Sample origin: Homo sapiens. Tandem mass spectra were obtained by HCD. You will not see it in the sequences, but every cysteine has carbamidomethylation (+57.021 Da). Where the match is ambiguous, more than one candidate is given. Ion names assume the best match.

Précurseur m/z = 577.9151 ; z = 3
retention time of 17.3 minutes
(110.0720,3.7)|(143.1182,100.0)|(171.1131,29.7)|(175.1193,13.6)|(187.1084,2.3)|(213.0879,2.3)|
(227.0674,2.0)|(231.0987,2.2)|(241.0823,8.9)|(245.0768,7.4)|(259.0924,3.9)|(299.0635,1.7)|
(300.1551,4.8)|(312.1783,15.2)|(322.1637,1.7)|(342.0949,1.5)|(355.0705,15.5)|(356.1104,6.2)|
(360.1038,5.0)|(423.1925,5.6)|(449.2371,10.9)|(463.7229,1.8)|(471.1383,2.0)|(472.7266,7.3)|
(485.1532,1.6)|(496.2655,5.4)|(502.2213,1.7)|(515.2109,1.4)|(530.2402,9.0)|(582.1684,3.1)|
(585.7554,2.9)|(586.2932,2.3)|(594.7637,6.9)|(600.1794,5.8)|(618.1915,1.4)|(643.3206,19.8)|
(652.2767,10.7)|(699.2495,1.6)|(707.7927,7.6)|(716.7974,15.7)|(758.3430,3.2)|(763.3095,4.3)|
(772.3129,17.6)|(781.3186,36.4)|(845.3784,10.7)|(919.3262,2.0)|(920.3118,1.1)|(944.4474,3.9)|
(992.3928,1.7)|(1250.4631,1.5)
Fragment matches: 175.1193 y1 +R; 312.1783 y2 +H; 449.2371 y3 +H; 586.2932 y4 +H; 643.3206 y5 +G; 322.1637 y5^2; 758.3430 y6 +D; 845.3784 y7 +S; 423.1925 y7^2; 944.4474 y8 +V; 472.7266 y8^2; 530.2402 y9^2 +D; 594.7637 y10^2 +E; 652.2767 y11^2 +D; 716.7974 y12^2 +E; 781.3186 y13^2 +E; 171.1131 b2 +GI; 300.1551 b3 +E; 463.7229 y8-H2O^2; 585.7554 y10-H2O^2; 707.7927 y12-H2O^2; 772.3129 y13-H2O^2; 143.1182 a2; 187.1084 internal-VS; 227.0674 internal-ED-H2O; 231.0987 internal-EE-CO; 241.0823 internal-EE-H2O; 245.0768 internal-ED; 259.0924 internal-EE; 342.0949 internal-DED-H2O; 360.1038 internal-DED; 110.0720 imm H
Best hit: GIEEDEDVSDGHHHR - high, 99%
PTMs: none | Chemical formula: C69H102N24O29 | Theoretical neutral mass: 1730.7245 Da | Bond coverage: 13 of 14 | Source protein: Sarcoplasmic reticulum histidine-rich calcium-binding protein (HRC, P23327) | Position in protein: 277-291 | Protein's organism: Homo sapiens